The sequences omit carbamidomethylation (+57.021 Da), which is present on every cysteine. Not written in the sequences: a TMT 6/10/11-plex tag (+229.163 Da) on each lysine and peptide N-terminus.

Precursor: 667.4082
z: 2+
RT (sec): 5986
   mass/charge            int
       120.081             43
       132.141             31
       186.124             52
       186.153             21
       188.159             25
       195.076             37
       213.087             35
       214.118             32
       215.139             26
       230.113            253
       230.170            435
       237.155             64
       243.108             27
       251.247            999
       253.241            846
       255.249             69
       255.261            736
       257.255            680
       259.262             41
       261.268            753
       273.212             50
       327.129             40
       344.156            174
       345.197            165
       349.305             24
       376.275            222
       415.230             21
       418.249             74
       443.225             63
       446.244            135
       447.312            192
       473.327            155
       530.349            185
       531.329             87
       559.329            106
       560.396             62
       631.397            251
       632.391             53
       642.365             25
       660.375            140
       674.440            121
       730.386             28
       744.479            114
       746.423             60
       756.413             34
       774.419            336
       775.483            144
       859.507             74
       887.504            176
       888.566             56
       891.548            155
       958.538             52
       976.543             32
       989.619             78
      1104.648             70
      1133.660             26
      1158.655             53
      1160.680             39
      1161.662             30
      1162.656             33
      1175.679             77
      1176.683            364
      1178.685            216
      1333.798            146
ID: DTLTNIAK [secure, 99%]
Mods: only the fixed ones | Chemical formula: C53[13C]8H106N12[15N]2O18 | Calculated mass: 1332.8019 Da | Precursor mass error: -0.0 ppm | Bonds covered: 7 of 7 | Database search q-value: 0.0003 | Source protein: Oligomycin sensitivity conferral protein (MGAL_10B052237, A0A8B6F8A8)
Explained peaks: tag ion = 230.170, b(1) = 345.197, y(1) = 376.275, a(2) = 418.249, b(2) = 446.244, y(2) = 447.312, a(3) = 531.329, b(3) = 559.329, y(3) = 560.396, b(4)-H2O = 642.365, b(4) = 660.375, y(4) = 674.440, a(5) = 746.423, b(5)-H2O = 756.413, b(5) = 774.419, y(5) = 775.483, a(6) = 859.507, b(6) = 887.504, y(6) = 888.566, b(7) = 958.538, y(7) = 989.619, parent = 1333.798

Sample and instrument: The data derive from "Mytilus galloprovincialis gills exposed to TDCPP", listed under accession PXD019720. The sample is from Mytilus galloprovincialis. Sample details: run type: fraction series; material: gills; mixed conditions: control, solvent control (acetone) and TDCPP 10 µg/L at 7 and 28 days; extract: high pH reversed-phase peptide fraction; fraction: fraction 5. The proteins had been digested by trypsin. For these measurements the instrument was LTQ Orbitrap Elite.